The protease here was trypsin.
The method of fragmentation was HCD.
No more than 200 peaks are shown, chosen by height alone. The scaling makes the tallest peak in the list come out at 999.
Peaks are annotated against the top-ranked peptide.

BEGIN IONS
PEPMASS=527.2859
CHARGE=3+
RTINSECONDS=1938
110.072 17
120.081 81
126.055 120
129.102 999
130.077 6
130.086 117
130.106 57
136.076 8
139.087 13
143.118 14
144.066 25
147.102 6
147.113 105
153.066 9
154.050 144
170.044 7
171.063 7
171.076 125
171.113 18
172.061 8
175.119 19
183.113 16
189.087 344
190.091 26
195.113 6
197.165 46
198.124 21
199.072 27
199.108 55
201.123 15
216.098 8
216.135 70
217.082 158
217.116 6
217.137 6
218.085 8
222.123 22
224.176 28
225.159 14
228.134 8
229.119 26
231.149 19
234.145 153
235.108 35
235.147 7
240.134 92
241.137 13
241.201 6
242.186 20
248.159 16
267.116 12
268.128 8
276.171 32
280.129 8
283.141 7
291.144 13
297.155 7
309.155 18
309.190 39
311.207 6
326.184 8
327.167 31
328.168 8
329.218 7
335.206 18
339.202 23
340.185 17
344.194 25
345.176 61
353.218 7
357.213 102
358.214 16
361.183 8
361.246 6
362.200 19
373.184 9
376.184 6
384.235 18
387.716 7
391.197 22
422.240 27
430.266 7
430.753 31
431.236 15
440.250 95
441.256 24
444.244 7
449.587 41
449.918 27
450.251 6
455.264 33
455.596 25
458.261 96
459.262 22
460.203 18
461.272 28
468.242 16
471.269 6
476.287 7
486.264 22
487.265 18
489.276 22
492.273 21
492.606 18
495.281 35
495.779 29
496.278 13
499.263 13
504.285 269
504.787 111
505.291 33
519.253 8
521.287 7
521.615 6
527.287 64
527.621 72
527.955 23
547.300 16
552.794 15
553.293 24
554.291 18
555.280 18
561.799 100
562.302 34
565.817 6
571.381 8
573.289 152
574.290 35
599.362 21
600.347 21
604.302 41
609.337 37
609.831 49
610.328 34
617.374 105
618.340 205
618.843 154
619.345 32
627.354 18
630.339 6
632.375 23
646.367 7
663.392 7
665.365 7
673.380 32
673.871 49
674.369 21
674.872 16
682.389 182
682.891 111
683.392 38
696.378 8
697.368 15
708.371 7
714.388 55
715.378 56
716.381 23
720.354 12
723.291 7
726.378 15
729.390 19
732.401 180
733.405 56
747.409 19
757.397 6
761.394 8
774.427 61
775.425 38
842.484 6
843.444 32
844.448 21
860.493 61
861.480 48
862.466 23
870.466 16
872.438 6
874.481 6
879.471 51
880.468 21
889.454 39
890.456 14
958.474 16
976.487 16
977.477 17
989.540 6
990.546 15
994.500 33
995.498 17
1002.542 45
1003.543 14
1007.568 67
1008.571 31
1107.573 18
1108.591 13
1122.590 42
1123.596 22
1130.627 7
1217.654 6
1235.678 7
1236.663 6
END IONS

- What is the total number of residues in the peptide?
  13 amino acid residues.

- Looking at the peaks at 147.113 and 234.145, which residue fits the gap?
  The gap equals 87.032 and corresponds to serine (S), which has a residue mass of 87.032.

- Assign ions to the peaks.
  120.081 [immonium F] | 129.102 [y1-H2O] | 130.086 [y1-NH3] | 130.106 [y1-H2O isotope] | 147.113 [y1] | 189.087 [a2] | 190.091 [a2 isotope] | 199.072 [b2-H2O] | 201.123 [internal LD-CO] | 216.098 [internal QS] | 216.135 [y2-H2O] | 217.082 [b2] | 217.116 [y2-NH3] | 217.137 [y2-H2O isotope] | 218.085 [b2 isotope] | 228.134 [internal VQ] | 229.119 [internal LD] | 234.145 [y2] | 235.147 [y2 isotope] | 242.186 [internal KL] | 276.171 [internal FK] | 309.190 [y5++] | 327.167 [b3-H2O] | 328.168 [b3-H2O isotope] | 344.194 [y3-H2O] | 345.176 [b3] | 357.213 [internal KLD] | 358.214 [internal KLD isotope] | 362.200 [y3] | 376.184 [internal LDF] | 384.235 [internal RVQ] | 391.197 [internal DFK] | 422.240 [y7-NH3++] | 430.266 [a4] | 430.753 [y7++] | 440.250 [b4-H2O] | 441.256 [b4-H2O isotope] | 444.244 [y4-NH3] | 455.264 [y11+++] | 455.596 [y11+++ isotope] | 458.261 [b4] | 459.262 [b4 isotope] | 461.272 [y4] | 471.269 [internal RVQS] | 495.281 [y8-H2O++] | 495.779 [y8-H2O++ isotope] | 496.278 [y8-H2O++ 2nd isotope] | 499.263 [internal DRVQ] | 504.285 [y8++] | 504.787 [y8++ isotope] | 505.291 [y8++ 2nd isotope] | 521.287 [precursor-H2O+++] | 527.287 [precursor+++] | 527.621 [precursor+++ isotope] | 527.955 [precursor+++ 2nd isotope] | 547.300 [internal FKDR] | 552.794 [y9-H2O++] | 555.280 [b5-H2O] | 561.799 [y9++] | 562.302 [y9++ isotope] | 573.289 [b5] | 574.290 [b5 isotope] | 599.362 [y5-H2O] | 600.347 [y5-NH3] | 609.337 [y10-H2O++] | 609.831 [b10++] | 610.328 [b10++ isotope] | 617.374 [y5] | 618.340 [y10++] | 618.843 [y10++ isotope] | 619.345 [y10++ 2nd isotope] | 673.380 [y11-H2O++] | 673.871 [y11-NH3++] | 674.369 [y11-NH3++ isotope] | 674.872 [y11-NH3++ 2nd isotope] | 682.389 [y11++] | 682.891 [y11++ isotope] | 683.392 [y11++ 2nd isotope] | 708.371 [b12-H2O++] | 714.388 [y6-H2O] | 715.378 [y6-NH3] | 716.381 [y6-NH3 isotope] | 720.354 [b6] | 732.401 [y6] | 733.405 [y6 isotope] | 842.484 [y7-H2O] | 860.493 [y7] | 990.546 [y8-NH3] | 1007.568 [y8] | 1008.571 [y8 isotope] | 1122.590 [y9] | 1123.596 [y9 isotope] | 1217.654 [y10-H2O] | 1235.678 [y10]

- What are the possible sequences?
  SEKLDFKDRVQSK
Confidence: high